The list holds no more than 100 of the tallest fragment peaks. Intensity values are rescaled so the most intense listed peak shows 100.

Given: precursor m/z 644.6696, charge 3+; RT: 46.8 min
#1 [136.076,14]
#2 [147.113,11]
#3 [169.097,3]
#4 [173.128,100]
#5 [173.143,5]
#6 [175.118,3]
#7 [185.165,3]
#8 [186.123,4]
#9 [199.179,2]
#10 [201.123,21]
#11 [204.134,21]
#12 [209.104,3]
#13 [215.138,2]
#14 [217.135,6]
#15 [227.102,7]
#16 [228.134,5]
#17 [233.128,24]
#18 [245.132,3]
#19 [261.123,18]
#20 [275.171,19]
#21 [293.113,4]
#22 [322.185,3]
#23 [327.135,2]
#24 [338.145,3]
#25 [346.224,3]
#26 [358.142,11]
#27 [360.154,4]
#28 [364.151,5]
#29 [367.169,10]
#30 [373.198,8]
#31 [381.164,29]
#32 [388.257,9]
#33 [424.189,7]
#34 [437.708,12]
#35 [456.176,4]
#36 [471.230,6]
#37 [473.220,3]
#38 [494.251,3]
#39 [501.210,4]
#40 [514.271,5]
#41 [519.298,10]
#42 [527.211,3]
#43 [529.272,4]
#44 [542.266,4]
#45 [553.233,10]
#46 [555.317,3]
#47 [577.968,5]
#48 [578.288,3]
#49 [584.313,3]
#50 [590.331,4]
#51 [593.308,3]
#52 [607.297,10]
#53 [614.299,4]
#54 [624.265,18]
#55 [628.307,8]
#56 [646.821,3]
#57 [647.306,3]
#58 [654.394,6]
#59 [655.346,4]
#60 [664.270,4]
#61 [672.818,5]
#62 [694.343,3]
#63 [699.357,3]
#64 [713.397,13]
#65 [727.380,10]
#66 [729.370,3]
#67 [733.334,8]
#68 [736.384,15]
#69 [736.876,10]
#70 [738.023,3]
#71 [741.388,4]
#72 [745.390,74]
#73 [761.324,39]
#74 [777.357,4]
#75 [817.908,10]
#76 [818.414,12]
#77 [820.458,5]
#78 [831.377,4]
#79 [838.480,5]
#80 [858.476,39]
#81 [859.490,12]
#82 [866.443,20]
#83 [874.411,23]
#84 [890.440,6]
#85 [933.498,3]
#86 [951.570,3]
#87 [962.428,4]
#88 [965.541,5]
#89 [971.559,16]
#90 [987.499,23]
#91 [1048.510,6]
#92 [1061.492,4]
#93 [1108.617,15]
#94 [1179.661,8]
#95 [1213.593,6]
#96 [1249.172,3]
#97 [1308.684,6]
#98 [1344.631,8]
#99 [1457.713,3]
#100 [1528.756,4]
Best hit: TVPYYEAHILPEMLAGK, probability 0.99
Modifications: none
Theoretical neutral mass: 1930.9863 Da
Precursor error: +0.4 ppm
Explained intensity: 66%
Bond coverage: 14 of 16
Protein: 2,3-bisphosphoglycerate-dependent phosphoglycerate mutase (gpmA, E6MHG1)
Precursor neutral mass: 1930.987 Da
Interpreted peaks:
173.128  a2
745.390  y7
761.324  PYYEAH internal
858.476  y8
233.128  PY-CO internal
204.134  y2
201.123  b2
866.443  y15 2+
275.171  y3
624.265  PYYEA internal
261.123  PY internal
971.559  y9
1108.617  y10
736.384  y13 2+
136.076  imm(Y)
818.414  y14 2+ isotope
358.142  PEM internal
147.113  y1
727.380  y7-H2O
519.298  y5
817.908  y14 2+
553.233  PYYE internal
388.257  y4
1179.661  y11
373.198  y7 2+
227.102  PE internal
424.189  PYY internal
471.230  LPEM internal
1308.684  y12
217.135  ML-CO internal
577.968  y15 3+
364.151  YEA internal
542.266  PEMLA internal
186.123  y2-H2O
590.331  y11 2+
501.210  YEAH internal
293.113  YE internal
456.176  YYE internal
209.104  AH internal
322.185  AHI internal
338.145  EAH internal
245.132  ML internal
527.211  YYEA internal
327.135  YY internal

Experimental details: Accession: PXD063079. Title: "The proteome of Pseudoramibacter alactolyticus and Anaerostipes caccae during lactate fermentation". The study covers Anaerostipes caccae and Pseudoramibacter alactolyticus. Experimental condition: material: cells; time: mid-exponential phase. For digestion, trypsin was used. The mass spectrometer used was Q Exactive, with HCD as the fragmentation method.